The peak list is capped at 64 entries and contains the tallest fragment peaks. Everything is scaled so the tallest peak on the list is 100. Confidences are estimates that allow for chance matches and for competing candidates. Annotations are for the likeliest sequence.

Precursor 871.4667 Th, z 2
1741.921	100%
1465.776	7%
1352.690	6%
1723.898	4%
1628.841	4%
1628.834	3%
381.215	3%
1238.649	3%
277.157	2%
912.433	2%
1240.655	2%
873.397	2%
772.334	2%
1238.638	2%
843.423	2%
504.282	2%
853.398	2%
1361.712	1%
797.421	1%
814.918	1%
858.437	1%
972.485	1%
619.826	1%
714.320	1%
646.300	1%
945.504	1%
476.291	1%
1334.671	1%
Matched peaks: 381.215 [y3], 797.421 [y7], 1238.649 [y11], 619.826 [y11++], 1352.690 [y12], 1465.776 [y13], 1628.834 [y14], 814.918 [y14++], 277.157 [b2], 504.282 [b4], 945.504 [b8], 1361.712 [b12], 476.291 [y4-H2O], 1334.671 [y12-H2O], 1741.921 [precursor]
Best candidate: IYLNPTKDAMTIFSK, 0.99
Mods: none; Molecular formula: C80H128N18O23S; Precursor error: +3.9 ppm; Matched intensity: 84%; Cleavages seen: 6 of 14; Organism: Chryseobacterium nematophagum; Observed mass: 1740.919 Da; Residues whose order the peaks leave open: P5-D8, A9-I12, F13-K15

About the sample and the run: The sample was taken from Chryseobacterium nematophagum. Recorded for this sample: material: culture supernatant (secreted proteins); genotype: wild type; time: overnight culture; extract: TCA precipitation. The protease used was trypsin. Instrument | timsTOF HT.